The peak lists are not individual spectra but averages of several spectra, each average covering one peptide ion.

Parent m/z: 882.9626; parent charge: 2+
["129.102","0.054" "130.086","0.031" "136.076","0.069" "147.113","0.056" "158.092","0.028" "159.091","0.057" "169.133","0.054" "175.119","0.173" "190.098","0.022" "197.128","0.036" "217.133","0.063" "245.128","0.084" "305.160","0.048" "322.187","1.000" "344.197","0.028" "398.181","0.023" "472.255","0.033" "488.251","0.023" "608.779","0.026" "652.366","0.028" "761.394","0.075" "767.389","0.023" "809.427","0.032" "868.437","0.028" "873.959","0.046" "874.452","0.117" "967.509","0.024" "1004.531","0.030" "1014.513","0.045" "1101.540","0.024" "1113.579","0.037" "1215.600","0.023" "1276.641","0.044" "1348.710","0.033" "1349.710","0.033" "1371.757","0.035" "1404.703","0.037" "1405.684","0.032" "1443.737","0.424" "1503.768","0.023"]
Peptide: FPVQYVNRPNLDFR, very high
Monoisotopic mass: 1763.9107 Da
Explained intensity: 83%
Bond coverage: 7 of 13
From protein: Sulfate adenylyltransferase subunit 1 (cysN, P23845)
Residues: 248-261
Taxon: Escherichia coli
Order not fixed by the main ion series: Y5-R8, P9-D12
Ion assignments: imm(Y) 136.076; y1-NH3 158.092; int(PV-CO) 169.133; y1 175.119; int(PV) 197.128; a2 217.133; b2 245.128; y2-NH3 305.160; y2 322.187; b3 344.197; b4 472.255; int(PVQY) 488.251; y6 761.394; y13²⁺ 809.427; precursor-H2O²⁺ 873.959; precursor-NH3²⁺ 874.452; b8 1004.531; y8-NH3 1014.513; y9-NH3 1113.579; y10-NH3 1276.641; y11-NH3 1404.703; y11-NH3+i 1405.684; b12 1443.737; y12-NH3 1503.768

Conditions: The sample derives from Escherichia coli. Fragmentation technique: HCD.